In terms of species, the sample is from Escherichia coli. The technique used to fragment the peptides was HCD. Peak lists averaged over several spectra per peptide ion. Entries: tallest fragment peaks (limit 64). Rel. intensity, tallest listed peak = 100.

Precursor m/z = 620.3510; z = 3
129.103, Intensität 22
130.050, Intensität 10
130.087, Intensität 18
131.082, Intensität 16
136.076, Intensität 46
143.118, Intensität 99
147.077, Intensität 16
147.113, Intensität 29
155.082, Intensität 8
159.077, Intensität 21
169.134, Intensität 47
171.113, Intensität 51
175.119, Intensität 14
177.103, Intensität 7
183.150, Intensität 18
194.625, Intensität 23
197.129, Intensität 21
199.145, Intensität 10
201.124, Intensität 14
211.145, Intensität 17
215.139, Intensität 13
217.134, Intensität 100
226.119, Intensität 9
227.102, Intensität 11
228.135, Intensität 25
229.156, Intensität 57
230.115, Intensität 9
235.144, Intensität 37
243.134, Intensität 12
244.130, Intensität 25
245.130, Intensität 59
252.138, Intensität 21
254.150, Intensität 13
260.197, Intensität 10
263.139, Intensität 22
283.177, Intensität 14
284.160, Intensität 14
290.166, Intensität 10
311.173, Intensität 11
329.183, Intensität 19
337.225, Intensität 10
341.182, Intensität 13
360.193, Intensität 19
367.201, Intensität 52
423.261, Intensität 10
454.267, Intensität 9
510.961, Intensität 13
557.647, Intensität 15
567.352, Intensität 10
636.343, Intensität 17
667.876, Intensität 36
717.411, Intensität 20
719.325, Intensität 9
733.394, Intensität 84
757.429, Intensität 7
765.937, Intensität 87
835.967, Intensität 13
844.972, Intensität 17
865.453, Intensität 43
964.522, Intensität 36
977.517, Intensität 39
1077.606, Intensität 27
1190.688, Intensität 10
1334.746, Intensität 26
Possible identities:
* GLGTPVGSLLVGNRDYIK (confidence 99%)
Elemental formula: C83H139N23O25
Share of listed intensity explained: 46%
Source protein: Low specificity L-threonine aldolase (ltaE, P75823)
Residues: 198-215
Residues the ladder does not order: G1-L2, G7-S8, G12-D15
Fragment annotation: 147.113 y1, 260.197 y2, 423.261 y3, 865.453 y7, 964.522 y8, 1077.606 y9, 1190.688 y10, 1334.746 y12, 667.876 y12^2, 717.411 y13^2, 765.937 y14^2, 844.972 y16^2, 171.113 b2, 228.135 b3, 329.183 b4, 129.103 y1-H2O, 130.087 y1-NH3, 757.429 y14-NH3^2, 835.967 y16-H2O^2, 311.173 b4-H2O, 143.118 a2, 226.119 internal VGS-H2O, 244.130 internal VGS, 254.150 internal PVG, 341.182 internal PVGS, 454.267 internal PVGSL, 567.352 internal PVGSLL, 136.076 Y immonium